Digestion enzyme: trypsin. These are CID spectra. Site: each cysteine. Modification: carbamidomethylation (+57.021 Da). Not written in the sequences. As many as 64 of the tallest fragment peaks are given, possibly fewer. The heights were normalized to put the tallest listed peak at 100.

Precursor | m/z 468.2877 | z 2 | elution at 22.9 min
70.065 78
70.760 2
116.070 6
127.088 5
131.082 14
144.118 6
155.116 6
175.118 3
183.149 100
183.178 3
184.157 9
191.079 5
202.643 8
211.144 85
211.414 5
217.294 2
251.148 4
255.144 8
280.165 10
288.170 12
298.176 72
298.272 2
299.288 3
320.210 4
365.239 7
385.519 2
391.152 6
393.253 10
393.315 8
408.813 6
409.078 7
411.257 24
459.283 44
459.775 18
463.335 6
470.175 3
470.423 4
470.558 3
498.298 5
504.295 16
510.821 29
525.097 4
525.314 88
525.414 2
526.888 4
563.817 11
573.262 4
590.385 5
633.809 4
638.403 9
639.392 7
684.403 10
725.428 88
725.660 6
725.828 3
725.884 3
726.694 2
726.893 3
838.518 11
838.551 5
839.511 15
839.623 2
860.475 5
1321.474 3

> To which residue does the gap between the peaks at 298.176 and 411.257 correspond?
gap=113.081; residue=leucine or isoleucine (L/I); residue mass=113.084

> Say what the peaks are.
y1 +R (175.12); y5 (525.31); y6 +L (638.40); y7 +S (725.43); y8 +L (838.52); b2 +PL (211.14); b3 +S (298.18); b4 +L (411.26); y2-NH3 (255.14); b3-H2O (280.17); b4-H2O (393.25); a2 (183.15); prec-H2O²⁺ (459.28); prec-NH3²⁺ (459.78); P immonium (70.07)

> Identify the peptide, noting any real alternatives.
PLSLPVGPR (prob. 0.99)

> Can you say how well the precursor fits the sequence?
The mass error is +0.9 ppm, as the calculated m/z is 468.2873.